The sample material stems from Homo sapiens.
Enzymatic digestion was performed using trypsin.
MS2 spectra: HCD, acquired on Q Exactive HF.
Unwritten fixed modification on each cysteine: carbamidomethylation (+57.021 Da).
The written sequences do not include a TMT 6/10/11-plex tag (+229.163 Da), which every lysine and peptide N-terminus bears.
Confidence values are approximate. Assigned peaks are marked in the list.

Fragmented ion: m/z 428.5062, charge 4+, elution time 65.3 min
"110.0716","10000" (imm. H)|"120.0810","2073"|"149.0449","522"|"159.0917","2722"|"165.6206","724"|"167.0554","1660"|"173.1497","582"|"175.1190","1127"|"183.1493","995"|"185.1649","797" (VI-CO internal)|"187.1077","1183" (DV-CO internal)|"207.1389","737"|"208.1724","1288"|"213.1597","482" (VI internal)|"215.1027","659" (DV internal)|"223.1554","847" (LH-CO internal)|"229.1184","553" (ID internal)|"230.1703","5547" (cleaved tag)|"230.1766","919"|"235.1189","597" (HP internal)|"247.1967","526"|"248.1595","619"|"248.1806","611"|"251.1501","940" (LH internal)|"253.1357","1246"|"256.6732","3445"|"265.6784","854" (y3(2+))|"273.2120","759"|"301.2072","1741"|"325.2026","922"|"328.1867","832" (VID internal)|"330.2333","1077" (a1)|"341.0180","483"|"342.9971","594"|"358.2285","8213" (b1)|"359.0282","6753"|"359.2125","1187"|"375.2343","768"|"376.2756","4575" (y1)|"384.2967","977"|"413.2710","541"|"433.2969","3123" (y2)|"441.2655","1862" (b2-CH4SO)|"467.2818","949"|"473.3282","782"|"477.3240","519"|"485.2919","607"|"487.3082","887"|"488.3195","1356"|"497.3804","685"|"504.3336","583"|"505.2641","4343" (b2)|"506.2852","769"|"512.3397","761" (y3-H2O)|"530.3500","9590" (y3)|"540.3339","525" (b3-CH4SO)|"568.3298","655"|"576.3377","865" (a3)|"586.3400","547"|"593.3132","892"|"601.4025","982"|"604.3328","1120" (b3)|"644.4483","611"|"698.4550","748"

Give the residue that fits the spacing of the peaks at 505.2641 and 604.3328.
Peak-to-peak difference 99.0687; matches valine (V), residue mass 99.0684.

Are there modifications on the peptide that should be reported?
Yes (oxidation on M2).

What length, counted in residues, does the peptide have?
11 residues long.

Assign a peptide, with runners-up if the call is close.
QM(ox)VIDVLHPGK (prob. 0.99)

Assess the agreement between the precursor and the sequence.
Against the calculated m/z of 428.5049, the error is +3.1 ppm.